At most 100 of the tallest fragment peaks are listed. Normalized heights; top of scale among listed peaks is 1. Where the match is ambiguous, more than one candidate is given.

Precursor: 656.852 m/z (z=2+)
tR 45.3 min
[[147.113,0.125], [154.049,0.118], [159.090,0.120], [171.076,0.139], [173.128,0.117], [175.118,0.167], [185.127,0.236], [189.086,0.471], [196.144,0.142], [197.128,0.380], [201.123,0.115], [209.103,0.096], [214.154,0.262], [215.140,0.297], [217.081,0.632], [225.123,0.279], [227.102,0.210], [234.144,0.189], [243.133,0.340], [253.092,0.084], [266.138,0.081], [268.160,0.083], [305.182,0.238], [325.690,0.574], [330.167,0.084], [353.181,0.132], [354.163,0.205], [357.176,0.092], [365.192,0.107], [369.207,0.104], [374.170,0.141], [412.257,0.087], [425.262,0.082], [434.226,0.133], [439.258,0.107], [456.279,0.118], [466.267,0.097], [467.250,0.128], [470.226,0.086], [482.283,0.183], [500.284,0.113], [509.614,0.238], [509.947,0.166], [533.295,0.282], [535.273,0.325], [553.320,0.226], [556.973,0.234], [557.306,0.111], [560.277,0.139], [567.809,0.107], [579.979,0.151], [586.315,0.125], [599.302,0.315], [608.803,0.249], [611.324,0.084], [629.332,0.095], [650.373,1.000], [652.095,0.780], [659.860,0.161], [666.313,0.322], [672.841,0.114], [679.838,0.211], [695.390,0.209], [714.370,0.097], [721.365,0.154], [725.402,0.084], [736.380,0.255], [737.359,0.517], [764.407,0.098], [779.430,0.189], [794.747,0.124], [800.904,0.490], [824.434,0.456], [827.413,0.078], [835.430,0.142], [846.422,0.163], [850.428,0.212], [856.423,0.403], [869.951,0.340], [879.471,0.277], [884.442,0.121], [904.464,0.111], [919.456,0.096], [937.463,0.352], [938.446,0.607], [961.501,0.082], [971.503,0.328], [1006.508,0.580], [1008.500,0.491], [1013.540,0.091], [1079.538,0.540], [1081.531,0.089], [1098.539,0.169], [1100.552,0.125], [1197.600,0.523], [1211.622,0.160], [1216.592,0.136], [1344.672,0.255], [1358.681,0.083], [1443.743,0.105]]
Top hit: unidentified
Observed mass: 1311.689 Da
Some peaks fit a peptide that may have been co-isolated: QLELKPSVQELAAHAASLAMTEASK/4 at m/z 656.60, with y1 147.113, y2 234.144, y3 305.182, y4 434.226, y5 535.273, y6 666.313, y8 850.428, y9 937.463, y10 1008.500, y11 1079.538, y12 1216.592, y14 1358.681

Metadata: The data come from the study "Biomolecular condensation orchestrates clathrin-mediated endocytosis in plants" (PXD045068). Material from Arabidopsis thaliana was analysed. PSB-D Arabidopsis cell suspension cultures expressing AtEH1-linker-TurboID; biotinylated proteins streptavidin-enriched and digested; LC-MS/MS on Q Exactive; Mascot search; enrichment scored against unrelated-bait TurboID datasets. The sample: strain: PSB-D; material: cell suspension culture. Digestion enzyme: trypsin. Instrument | Q Exactive.